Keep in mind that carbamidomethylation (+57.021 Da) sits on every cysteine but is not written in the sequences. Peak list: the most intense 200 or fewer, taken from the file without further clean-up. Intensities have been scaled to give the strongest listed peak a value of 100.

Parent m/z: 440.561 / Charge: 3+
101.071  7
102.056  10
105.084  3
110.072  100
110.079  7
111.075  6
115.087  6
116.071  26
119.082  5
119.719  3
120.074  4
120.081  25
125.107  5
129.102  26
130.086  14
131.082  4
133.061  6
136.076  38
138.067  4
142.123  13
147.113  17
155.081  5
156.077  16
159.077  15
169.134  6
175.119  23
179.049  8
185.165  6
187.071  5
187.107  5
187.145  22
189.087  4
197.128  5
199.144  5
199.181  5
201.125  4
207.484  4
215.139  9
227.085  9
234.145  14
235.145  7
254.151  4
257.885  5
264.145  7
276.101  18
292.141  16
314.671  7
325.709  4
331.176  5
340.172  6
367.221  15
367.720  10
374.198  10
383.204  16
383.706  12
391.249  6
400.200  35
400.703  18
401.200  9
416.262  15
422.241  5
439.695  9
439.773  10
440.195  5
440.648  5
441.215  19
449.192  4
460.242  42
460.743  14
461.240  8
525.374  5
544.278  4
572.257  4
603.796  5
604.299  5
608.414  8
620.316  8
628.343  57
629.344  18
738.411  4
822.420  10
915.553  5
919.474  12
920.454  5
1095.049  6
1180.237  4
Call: LTGEPGHPDAVAR
Match confidence: 0.99
Modified residues: none | Chemical formula: C56H90N18O19 | Theoretical neutral mass: 1318.6630 Da | Explained intensity: 42% | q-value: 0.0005 | Order not fixed by the main ion series: G3-E4, P8-D9, A10-A12
Labelled peaks: y1 175.12 | y4 416.26 | y6 628.34 | y6++ 314.67 | y7++ 383.20 | y8 822.42 | y9 919.47 | y9++ 460.24 | y12++ 603.80 | b2 215.14 | y7-H2O++ 374.20 | b2-H2O 197.13 | b3-H2O 254.15 | a2 187.15 | int. PGH 292.14 | imm(E) 102.06 | imm(H) 110.07 | imm(H) M+1 111.08 | y7++ M+1 383.71 | y9++ M+1 460.74 | y12++ M+1 604.30 | y6 M+1 629.34

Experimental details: Enzyme used for proteolysis: trypsin. Run on Q Exactive HF, fragmented with HCD.